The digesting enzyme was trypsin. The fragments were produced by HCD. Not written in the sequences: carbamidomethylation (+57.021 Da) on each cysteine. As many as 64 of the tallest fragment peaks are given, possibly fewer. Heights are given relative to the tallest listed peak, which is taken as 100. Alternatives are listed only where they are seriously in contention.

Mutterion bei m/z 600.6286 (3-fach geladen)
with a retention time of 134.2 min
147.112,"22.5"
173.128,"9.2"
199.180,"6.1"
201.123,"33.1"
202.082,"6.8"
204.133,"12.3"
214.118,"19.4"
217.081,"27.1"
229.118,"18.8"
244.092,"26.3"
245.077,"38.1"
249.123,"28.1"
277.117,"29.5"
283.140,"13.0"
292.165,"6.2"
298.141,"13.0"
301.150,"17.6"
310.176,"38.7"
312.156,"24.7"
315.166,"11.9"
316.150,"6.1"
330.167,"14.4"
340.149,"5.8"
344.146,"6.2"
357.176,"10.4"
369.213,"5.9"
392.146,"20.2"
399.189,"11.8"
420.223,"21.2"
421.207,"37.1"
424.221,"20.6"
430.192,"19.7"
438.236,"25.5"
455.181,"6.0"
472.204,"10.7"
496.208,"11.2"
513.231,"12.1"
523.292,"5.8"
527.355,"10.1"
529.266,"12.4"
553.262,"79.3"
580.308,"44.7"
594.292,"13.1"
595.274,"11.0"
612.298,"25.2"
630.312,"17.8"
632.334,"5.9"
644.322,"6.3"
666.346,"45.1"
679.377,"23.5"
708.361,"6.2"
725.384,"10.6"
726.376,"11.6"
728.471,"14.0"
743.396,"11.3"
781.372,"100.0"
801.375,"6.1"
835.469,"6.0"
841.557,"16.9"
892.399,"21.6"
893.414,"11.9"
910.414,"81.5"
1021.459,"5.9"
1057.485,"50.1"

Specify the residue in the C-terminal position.
Lysine, written K.

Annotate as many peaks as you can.
147.11 = y1 +K; 310.18 = y2 +Y; 438.24 = y3 +Q; 553.26 = y4 +D; 666.35 = y5 +I; 781.37 = y6 +D; 910.41 = y7 +E; 1057.49 = y8 +F; 214.12 = b2 +VN; 301.15 = b3 +S; 529.27 = b5 +LD; 630.31 = b6 +T; 743.40 = b7 +L; 292.17 = y2-H2O; 420.22 = y3-H2O; 421.21 = y3-NH3; 892.40 = y7-H2O; 283.14 = b3-H2O; 612.30 = b6-H2O; 725.38 = b7-H2O; 726.38 = b7-NH3; 173.13 = SL-CO internal; 201.12 = SL internal; 202.08 = NS internal; 217.08 = DT internal; 229.12 = LD internal; 244.09 = DQ internal; 245.08 = ED internal; 249.12 = FE-CO internal; 277.12 = FE internal; 298.14 = SLD-H2O internal; 312.16 = LDT-H2O internal; 315.17 = NSL internal; 316.15 = SLD internal; 330.17 = LDT internal; 344.15 = DID internal; 357.18 = IDQ internal; 392.15 = FED internal; 430.19 = NSLD internal; 472.20 = DIDQ internal

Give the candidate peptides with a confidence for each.
VNSLDTLFEDIDQYK
Chance of being right: 0.99

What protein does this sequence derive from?
Tol-Pal system subunit TolQ (B9G79_17400, A0A1Z3NCM9, Bdellovibrio bacteriovorus), residues 74 to 88.